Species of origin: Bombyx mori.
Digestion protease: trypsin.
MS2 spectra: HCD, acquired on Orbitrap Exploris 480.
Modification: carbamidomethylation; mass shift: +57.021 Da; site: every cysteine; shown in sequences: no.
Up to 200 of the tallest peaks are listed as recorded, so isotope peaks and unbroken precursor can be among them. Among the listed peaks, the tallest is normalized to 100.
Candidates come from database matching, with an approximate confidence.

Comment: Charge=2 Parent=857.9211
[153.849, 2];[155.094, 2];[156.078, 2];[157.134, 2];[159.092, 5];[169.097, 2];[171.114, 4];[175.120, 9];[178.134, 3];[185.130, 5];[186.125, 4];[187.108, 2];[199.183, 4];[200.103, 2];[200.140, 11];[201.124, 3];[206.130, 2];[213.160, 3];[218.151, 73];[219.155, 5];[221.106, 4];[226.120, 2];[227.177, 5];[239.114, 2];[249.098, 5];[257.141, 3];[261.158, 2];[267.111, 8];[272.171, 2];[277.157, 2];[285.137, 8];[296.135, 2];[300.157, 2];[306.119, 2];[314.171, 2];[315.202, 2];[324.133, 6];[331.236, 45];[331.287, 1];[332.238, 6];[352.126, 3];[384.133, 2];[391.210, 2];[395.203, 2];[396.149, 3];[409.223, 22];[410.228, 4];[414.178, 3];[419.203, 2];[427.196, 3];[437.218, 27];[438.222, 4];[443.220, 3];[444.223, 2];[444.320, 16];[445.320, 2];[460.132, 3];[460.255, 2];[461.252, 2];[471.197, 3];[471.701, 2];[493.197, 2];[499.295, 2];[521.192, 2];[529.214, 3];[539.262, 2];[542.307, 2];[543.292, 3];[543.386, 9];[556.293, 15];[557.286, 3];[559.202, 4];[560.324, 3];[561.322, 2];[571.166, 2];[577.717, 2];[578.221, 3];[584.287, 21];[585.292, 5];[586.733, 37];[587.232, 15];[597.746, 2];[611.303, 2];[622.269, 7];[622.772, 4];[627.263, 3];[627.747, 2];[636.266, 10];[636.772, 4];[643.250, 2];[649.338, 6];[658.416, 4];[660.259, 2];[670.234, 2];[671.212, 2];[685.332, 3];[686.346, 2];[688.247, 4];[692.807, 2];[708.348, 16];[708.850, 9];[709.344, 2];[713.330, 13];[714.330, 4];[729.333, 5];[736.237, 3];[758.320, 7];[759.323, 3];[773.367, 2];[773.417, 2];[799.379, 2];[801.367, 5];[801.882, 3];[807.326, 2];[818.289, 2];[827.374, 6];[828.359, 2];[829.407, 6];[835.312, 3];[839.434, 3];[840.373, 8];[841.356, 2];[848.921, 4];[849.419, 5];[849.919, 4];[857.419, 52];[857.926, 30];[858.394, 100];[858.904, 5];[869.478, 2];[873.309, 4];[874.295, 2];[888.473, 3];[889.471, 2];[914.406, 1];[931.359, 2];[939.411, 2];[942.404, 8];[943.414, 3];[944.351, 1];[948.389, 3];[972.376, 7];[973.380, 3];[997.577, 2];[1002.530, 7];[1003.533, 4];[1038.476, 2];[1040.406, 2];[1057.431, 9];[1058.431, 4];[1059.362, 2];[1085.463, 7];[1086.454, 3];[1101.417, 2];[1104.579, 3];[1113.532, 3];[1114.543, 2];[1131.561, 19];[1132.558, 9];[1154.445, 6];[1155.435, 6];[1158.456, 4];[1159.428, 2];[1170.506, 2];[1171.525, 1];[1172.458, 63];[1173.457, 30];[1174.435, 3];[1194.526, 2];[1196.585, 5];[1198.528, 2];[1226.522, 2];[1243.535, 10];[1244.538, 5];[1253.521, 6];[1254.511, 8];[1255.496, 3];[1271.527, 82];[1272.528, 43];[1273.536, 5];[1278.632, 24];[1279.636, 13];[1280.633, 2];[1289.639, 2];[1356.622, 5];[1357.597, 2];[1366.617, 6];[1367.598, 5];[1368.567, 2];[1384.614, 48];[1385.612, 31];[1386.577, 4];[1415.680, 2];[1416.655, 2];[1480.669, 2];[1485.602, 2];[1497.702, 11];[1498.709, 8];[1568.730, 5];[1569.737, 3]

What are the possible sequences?
LGEHFENDDDVIIAK 99%

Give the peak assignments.
m/z 157.134: int. IA-CO
m/z 171.114: b2
m/z 185.130: int. IA
m/z 199.183: int. II-CO
m/z 200.140: y2-H2O
m/z 201.124: y2-NH3
m/z 213.160: int. VI
m/z 218.151: y2
m/z 219.155: y2+i
m/z 227.177: int. II
m/z 239.114: int. EH-CO
m/z 249.098: int. EH-H2O
m/z 257.141: int. HF-CO
m/z 267.111: int. EH
m/z 285.137: int. HF
m/z 300.157: b3
m/z 306.119: int. GEH-H2O
m/z 324.133: int. GEH
m/z 331.236: y3
m/z 332.238: y3+i
m/z 409.223: a4
m/z 410.228: a4+i
m/z 414.178: int. EHF
m/z 419.203: b4-H2O
m/z 437.218: b4
m/z 438.222: b4+i
m/z 443.220: int. DDVI
m/z 444.320: y4
m/z 445.320: y4+i
m/z 460.132: int. NDDD
m/z 529.214: b9²⁺
m/z 543.386: y5
m/z 556.293: a5
m/z 578.221: b10-NH3²⁺
m/z 584.287: b5
m/z 585.292: b5+i
m/z 586.733: b10²⁺
m/z 587.232: b10²⁺+i
m/z 627.263: b11-H2O²⁺
m/z 636.266: b11²⁺
m/z 636.772: b11²⁺+i
m/z 658.416: y6
m/z 685.332: a6
m/z 692.807: b12²⁺
m/z 708.348: y12²⁺
m/z 708.850: y12²⁺+i
m/z 713.330: b6
m/z 714.330: b6+i
m/z 799.379: a7
m/z 827.374: b7
m/z 848.921: precursor-H2O²⁺
m/z 849.419: precursor-H2O²⁺+i
m/z 849.919: precursor-H2O²⁺+2i
m/z 857.926: precursor²⁺
m/z 888.473: y8
m/z 889.471: y8+i
m/z 914.406: a8
m/z 942.404: b8
m/z 943.414: b8+i
m/z 1040.406: b9-NH3
m/z 1057.431: b9
m/z 1058.431: b9+i
m/z 1131.561: y10
m/z 1132.558: y10+i
m/z 1154.445: b10-H2O
m/z 1172.458: b10
m/z 1173.457: b10+i
m/z 1243.535: a11
m/z 1244.538: a11+i
m/z 1253.521: b11-H2O
m/z 1254.511: b11-NH3
m/z 1271.527: b11
m/z 1272.528: b11+i
m/z 1273.536: b11+2i
m/z 1278.632: y11
m/z 1279.636: y11+i
m/z 1280.633: y11+2i
m/z 1356.622: a12
m/z 1384.614: b12
m/z 1385.612: b12+i
m/z 1415.680: y12
m/z 1480.669: b13-NH3
m/z 1497.702: b13
m/z 1498.709: b13+i
m/z 1568.730: b14
m/z 1569.737: b14+i

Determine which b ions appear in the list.
b2, b3, b4, b5, b6, b7, b8, b9, b10, b11, b12, b13 and b14.